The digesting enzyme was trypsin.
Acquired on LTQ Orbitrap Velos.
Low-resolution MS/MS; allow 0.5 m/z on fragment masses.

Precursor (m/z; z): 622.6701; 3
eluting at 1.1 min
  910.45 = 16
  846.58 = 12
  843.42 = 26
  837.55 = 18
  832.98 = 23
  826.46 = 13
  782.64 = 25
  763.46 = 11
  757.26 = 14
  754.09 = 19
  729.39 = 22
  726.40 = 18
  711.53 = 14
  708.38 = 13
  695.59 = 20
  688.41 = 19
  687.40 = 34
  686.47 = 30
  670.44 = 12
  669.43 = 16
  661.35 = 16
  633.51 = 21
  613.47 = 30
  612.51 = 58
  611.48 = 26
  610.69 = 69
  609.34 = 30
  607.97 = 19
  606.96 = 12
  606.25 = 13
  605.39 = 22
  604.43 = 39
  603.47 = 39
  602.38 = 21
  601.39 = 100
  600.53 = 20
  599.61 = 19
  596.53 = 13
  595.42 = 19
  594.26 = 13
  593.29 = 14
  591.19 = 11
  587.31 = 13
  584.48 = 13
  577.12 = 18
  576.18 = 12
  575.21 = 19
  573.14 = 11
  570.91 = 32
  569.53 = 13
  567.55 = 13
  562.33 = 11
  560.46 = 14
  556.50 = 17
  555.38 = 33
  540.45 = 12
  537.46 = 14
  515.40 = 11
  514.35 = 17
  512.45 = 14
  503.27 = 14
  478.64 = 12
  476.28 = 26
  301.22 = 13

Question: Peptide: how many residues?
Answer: Peptide length = 17 residues.

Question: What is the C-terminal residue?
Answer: Residue: arginine (R).

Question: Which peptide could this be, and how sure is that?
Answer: SNTPLNVLALNQPETVR (firm, 99%)

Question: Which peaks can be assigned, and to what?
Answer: 601.39 = y5 | 570.91 = y10++ | 609.34 = b6-H2O | 843.42 = y7 | 782.64 = y14++ | 832.98 = y15++ | 729.39 = y6 | 602.38 = y5 iso1 | 633.51 = b12++ | 726.40 = b7 | 514.35 = y9++ | 910.45 = b9 | 512.45 = b10++ | 569.53 = b11++ | 708.38 = b7-H2O | 846.58 = b16++

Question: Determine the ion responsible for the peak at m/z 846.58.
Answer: The ion at m/z 846.58 is b16++, corresponding to the first 16 residues (SNTPLNVLALNQPETV), charge 2+.

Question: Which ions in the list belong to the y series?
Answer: y5, y6, y7, y9, y10, y14 and y15.

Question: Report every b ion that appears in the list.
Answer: b7, b9, b10, b11, b12 and b16.